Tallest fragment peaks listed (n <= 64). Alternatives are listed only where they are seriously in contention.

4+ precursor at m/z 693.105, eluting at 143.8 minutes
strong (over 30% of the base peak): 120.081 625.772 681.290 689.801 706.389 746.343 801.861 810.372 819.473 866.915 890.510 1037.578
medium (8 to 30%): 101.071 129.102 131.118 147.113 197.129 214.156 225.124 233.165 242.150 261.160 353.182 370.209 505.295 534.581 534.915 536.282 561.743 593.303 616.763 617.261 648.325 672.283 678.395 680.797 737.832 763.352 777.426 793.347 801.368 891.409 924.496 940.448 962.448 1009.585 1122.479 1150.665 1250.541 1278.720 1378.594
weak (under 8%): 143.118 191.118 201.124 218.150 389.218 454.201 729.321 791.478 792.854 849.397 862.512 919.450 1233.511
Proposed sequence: GLDLHGLLAFIQLQQC[Carbamidomethyl]AQDRC[Carbamidomethyl]NAK [near certain]
Theoretical neutral mass: 2768.3850 Da
Neutral mass: 2768.391 Da
Order taken from the database: G1-H5, R20-N22
Interpreted peaks: y1 at 147.113; y2 at 218.150; y5 at 648.325; y6 at 763.352; y7 at 891.409; y8 at 962.448; y9 at 1122.479; y9(2+) at 561.743; y10 at 1250.541; y10(2+) at 625.772; y11 at 1378.594; y11(2+) at 689.801; y12(2+) at 746.343; y13(2+) at 810.372; y14(2+) at 866.915; y15(2+) at 940.448; b5 at 536.282; b6 at 593.303; b7 at 706.389; b8 at 819.473; b9 at 890.510; b10 at 1037.578; b11 at 1150.665; b12 at 1278.720; y1-H2O at 129.102; y2-NH3 at 201.124; y10-NH3 at 1233.511; y10-H2O(2+) at 616.763; y10-NH3(2+) at 617.261; y11-H2O(2+) at 680.797; y11-NH3(2+) at 681.290; y12-NH3(2+) at 737.832; y13-H2O(2+) at 801.368; y13-NH3(2+) at 801.861; a2 at 143.118; a7 at 678.395; a8 at 791.478; a9 at 862.512; a10 at 1009.585; int IQ-CO at 214.156; int FI-CO at 233.165; int IQ at 242.150; int FI at 261.160; int QLQ at 370.209; int FIQ at 389.218; imm(Q) at 101.071; imm(F) at 120.081

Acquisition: The origin of the sample is Homo sapiens. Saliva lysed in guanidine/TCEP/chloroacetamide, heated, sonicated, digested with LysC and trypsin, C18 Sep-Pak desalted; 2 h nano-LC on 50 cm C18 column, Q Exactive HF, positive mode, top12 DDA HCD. Sample conditions: material: stimulated saliva; extract: LysC and trypsin digest; method: nano-LC C18 reversed phase, Q Exactive HF, top12 DDA HCD. Digestion protease: trypsin. Fragmentation: HCD.